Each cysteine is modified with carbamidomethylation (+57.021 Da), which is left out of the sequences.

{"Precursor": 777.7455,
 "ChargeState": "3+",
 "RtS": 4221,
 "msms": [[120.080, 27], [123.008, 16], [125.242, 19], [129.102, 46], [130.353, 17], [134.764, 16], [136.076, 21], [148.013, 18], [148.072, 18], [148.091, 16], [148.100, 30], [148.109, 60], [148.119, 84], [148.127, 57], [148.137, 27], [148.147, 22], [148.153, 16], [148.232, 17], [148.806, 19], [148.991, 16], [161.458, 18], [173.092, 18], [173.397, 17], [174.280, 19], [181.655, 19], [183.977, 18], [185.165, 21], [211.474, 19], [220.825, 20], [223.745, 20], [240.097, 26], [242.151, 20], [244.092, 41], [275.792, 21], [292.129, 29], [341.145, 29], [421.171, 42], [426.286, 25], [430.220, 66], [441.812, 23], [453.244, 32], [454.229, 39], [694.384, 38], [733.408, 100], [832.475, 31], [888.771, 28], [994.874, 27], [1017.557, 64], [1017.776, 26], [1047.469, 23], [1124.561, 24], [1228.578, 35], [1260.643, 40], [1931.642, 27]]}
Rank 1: QQTILQM(+15.99)VIDQGQVSVTDLAK (tentative, 60%); else another sequence or form (tentative, 40%)
Labelled peaks: 733.408 = y7; 1017.557 = y10; 129.102 = y1-H2O; 1260.643 = y12; 454.229 = b4-NH3; 694.384 = b6-H2O; 453.244 = b4-H2O; 832.475 = y8; 341.145 = b3-NH3; 240.097 = b2-NH3

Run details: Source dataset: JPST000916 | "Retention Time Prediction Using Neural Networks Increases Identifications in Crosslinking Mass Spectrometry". This sample is of Escherichia coli origin. The peptides result from digestion with trypsin. The instrument was Q Exactive.